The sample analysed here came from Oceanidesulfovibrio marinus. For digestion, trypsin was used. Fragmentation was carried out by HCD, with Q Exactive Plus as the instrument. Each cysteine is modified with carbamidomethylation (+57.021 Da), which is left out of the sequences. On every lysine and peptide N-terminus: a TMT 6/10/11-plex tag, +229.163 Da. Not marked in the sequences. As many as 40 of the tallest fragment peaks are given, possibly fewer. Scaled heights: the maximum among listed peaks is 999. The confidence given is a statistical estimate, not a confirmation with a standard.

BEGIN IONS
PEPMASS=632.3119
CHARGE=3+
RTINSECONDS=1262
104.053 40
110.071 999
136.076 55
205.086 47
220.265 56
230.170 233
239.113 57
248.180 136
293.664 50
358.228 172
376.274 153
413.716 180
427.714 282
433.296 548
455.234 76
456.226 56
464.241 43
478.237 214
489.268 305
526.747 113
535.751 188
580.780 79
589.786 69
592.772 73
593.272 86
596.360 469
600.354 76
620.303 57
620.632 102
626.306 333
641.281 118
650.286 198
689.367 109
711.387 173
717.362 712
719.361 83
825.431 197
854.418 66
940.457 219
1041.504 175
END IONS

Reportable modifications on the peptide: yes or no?
No, nothing to report.

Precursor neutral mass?
1893.914 Da, i.e. (m/z − 1.00728) × 3.

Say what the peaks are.
376.274 [y1 +K] | 433.296 [y2 +G] | 596.360 [y3 +Y] | 711.387 [y4 +D] | 825.431 [y5 +N] | 940.457 [y6 +D] | 1041.504 [y7 +T] | 589.786 [y8 2+ +H] | 358.228 [b1 +Q] | 489.268 [b2 +M] | 717.362 [b4 +PM] | 854.418 [b5 +H] | 427.714 [b5 2+] | 478.237 [b6 2+ +T] | 535.751 [b7 2+ +D] | 592.772 [b8 2+ +N] | 650.286 [b9 2+ +D] | 580.780 [y8-H2O 2+] | 526.747 [b7-H2O 2+] | 641.281 [b9-H2O 2+] | 689.367 [a4] | 626.306 [precursor-H2O 3+] | 239.113 [int. HT] | 104.053 [immonium M] | 110.071 [immonium H] | 136.076 [immonium Y] | 230.170 [whole tag] | 593.272 [b8 2+ isotope]

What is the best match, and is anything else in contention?
#1 QMPMHTDNDYGK (0.99)

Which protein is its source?
Aspartokinase (DQK91_06760, A0A6P1ZIJ9), residues 99 to 110 (not unique: other genes encoding it, 1).

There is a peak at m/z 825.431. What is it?
m/z 825.431 is assigned as y5, that is, the last 5 residues (NDYGK), charge 1+.

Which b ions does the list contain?
b1, b2, b4, b5, b6, b7, b8 and b9.